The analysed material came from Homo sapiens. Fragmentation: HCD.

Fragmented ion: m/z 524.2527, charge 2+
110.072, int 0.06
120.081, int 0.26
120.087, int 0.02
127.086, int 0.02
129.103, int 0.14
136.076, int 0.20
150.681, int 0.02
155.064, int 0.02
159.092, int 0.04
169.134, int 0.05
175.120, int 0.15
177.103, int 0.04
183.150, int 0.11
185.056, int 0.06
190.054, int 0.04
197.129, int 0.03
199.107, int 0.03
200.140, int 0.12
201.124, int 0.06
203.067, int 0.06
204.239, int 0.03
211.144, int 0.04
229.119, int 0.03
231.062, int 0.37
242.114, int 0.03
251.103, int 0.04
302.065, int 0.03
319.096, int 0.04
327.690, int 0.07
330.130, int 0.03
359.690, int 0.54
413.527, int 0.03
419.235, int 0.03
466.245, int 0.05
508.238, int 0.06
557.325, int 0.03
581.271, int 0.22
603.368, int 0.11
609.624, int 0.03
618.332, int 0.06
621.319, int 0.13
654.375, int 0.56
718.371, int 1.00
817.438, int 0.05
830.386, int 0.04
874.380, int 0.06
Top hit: DDVPLM(+15.99)WR
Chance of being right: 99%
Modifications: oxidation on M6 | Molecular formula: C46H70N12O14S | Calculated monoisotopic mass: 1046.4855 Da | Precursor mass error: +5.1 ppm | Explained intensity: 64% | Bonds covered: 5 of 7 | Taxon: Homo sapiens | Precursor neutral mass: 1046.491 Da | Residues whose order the peaks leave open: M6-W7
Assignments:
  175.120 y1+
  508.238 y3+
  621.319 y4+
  718.371 y5+
  359.690 y5++
  817.438 y6+
  231.062 b2+
  330.130 b3+
  557.325 y4-CH4SO+
  654.375 y5-CH4SO+
  327.690 y5-CH4SO++
  203.067 a2+
  169.134 internal-VP-CO
  183.150 internal-PL-CO
  197.129 internal-VP
  211.144 internal-PL
  159.092 W immonium